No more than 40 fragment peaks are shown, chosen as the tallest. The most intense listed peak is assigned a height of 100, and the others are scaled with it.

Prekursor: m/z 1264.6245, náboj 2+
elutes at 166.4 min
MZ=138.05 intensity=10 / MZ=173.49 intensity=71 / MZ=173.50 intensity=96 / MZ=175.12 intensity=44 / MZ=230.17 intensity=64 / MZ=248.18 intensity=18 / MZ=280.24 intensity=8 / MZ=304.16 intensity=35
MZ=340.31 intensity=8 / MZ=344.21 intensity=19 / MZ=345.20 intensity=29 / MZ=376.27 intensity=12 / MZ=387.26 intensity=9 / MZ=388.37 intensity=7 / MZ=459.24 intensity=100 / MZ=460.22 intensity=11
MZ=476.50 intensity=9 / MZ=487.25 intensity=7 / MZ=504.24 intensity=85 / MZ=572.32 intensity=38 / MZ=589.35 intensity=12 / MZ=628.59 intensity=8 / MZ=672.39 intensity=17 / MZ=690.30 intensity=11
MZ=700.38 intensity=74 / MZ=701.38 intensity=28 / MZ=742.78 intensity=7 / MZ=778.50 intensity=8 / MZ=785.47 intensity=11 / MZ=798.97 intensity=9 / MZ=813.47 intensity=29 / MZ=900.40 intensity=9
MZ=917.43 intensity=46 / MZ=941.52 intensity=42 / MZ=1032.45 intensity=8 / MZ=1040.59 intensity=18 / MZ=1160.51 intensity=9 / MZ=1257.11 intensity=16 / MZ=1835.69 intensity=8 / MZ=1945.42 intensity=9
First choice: (tmt)-NDLQLQVQAEQDNLADAEER
ID confidence: confident
Modified residues: a TMT 6/10/11-plex tag on the N-terminus
Molecular formula: C101[13C]4H171N30[15N]O41
Intensity explained: 62%
Backbone bonds with an ion: 14 of 19
Neutral mass: 2527.234 Da
Order not fixed by the main ion series: Q8-E10, N13-L14, A15-D16, A17-E18
Marked peaks:
  175.12 y1
  230.17 whole tag
  304.16 y2
  344.21 b1
  459.24 b2
  504.24 y4
  572.32 b3
  672.39 a4
  690.30 y6
  700.38 b4
  785.47 a5
  813.47 b5
  900.40 y8-NH3
  917.43 y8
  941.52 b6
  1032.45 y9
  1040.59 b7
  1160.51 y10

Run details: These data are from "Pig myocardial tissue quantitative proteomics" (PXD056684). Source species: Sus scrofa domesticus. Sample details: strain: Large White; material: myocardial tissue. The peptides come from proteins digested with trypsin. Precursors were fragmented using HCD; instrument: Orbitrap Fusion.